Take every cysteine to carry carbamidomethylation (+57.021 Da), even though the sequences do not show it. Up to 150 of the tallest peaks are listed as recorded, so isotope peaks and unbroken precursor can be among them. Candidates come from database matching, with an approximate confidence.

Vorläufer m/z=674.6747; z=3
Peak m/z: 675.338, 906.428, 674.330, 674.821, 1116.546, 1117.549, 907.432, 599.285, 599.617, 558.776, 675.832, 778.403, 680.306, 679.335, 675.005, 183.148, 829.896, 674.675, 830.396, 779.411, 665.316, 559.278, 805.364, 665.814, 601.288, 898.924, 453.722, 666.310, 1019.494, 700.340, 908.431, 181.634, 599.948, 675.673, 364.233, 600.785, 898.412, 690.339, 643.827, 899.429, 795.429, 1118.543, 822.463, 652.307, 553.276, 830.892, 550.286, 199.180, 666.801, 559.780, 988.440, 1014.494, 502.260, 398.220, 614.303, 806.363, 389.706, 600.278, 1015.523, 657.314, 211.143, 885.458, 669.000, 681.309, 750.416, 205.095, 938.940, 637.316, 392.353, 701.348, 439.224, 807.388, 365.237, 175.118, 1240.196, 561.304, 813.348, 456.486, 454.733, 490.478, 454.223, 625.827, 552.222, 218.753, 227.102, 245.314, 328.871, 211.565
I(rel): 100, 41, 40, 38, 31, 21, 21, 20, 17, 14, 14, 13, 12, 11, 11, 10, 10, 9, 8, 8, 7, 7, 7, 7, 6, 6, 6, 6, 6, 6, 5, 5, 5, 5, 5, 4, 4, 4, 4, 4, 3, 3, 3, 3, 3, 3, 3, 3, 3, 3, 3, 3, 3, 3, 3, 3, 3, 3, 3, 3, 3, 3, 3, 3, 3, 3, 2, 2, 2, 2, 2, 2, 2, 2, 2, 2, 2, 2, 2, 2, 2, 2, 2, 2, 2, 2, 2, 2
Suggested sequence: ILHGEEVQPITDEEREK
Est. probability: 0.99
Modified residues: none
Elemental formula: C86H140N24O32
Calculated monoisotopic mass: 2021.0065 Da
Precursor error: -2.1 ppm
Share of listed intensity explained: 38%
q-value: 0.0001
From protein: Nuclear protein STH1/NPS1 (STH1, P32597)
Measured neutral mass: 2021.002 Da
Order taken from the database: G4-E6, I10-T11, E14-K17
Peak annotations:
m/z 1116.546: y9
m/z 1117.549: y9+i
m/z 599.285: y15^3
m/z 599.617: y15^3+i
m/z 558.776: y9^2
m/z 778.403: b7
m/z 679.335: b6
m/z 675.005: p^3+i
m/z 183.148: int(PI-28)
m/z 829.896: y14^2
m/z 674.675: p^3
m/z 830.396: y14^2+i
m/z 779.411: b7+i
m/z 559.278: y9^2+i
m/z 805.364: y6
m/z 1019.494: y8
m/z 599.948: y15^3+2i
m/z 364.233: b3
m/z 898.412: y15^2
m/z 690.339: y5
m/z 1118.543: y9+2i
m/z 830.892: y14^2+2i
m/z 550.286: b10-17^2
m/z 199.180: a2
m/z 559.780: y9^2+2i
m/z 502.260: b9^2
m/z 806.363: y6+i
m/z 389.706: b7^2
m/z 600.278: y15^3+3i
m/z 211.143: int(PI)
m/z 669.000: p-17^3
m/z 365.237: b3+i
m/z 561.304: y4

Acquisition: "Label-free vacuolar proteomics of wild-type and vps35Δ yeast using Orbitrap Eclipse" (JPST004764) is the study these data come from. Sample species: Saccharomyces cerevisiae. The sample: strain: BY4741; material: isolated vacuoles; genotype: vps35 deletion; time: stationary phase. Enzyme used for proteolysis: trypsin. Mass spectrometer: Orbitrap Eclipse. Fragmentation method: HCD.